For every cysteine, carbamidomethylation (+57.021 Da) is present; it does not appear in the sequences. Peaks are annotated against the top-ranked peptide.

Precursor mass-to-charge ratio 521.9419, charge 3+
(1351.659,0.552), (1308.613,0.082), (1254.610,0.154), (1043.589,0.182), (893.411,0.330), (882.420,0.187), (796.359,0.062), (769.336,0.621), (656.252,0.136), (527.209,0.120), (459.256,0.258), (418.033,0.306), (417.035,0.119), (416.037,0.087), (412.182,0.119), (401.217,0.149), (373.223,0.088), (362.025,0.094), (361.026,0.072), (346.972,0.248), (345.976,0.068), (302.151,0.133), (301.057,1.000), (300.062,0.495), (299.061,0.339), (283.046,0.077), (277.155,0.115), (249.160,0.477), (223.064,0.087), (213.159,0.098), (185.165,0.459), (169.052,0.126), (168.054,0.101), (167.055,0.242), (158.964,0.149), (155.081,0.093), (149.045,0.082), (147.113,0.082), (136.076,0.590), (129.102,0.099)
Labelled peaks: 129.102: y1-H2O; 147.113: y1; 185.165: a2; 213.159: b2; 459.256: y4; 1254.610: y12; 1351.659: y13
Best candidate: LVPGFVIQGGDPNTK with a sodium ion in place of a proton (+21.982 Da); the site is not settled - 25% or other - 75%
Measured neutral mass: 1562.804 Da

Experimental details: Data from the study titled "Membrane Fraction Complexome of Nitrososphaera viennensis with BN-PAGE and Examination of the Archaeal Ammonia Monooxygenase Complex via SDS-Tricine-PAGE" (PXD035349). The specimen is from Nitrososphaera viennensis EN76. Membrane fractions were isolated by ultracentrifugation, solubilised with DDM and separated by 3-12% BN-PAGE or 15% SDS-Tricine-PAGE. Gel bands were reduced, alkylated and digested with trypsin, chymotrypsin or GluC, then desalted on C18 StageTips. Analysis by nanoLC-MS/MS on a Q Exactive HF-X with HCD. Sample details: strain: EN76; material: membrane fraction; medium: freshwater medium with ammonium chloride and pyruvate; setting: continuous bioreactor culture; extract: n-dodecyl-beta-D-maltoside solubilised membrane proteins, gel bands. Protein digestion was performed with trypsin. Multiply charged fragments may be listed at their singly charged m/z, since the data were charge-deconvoluted.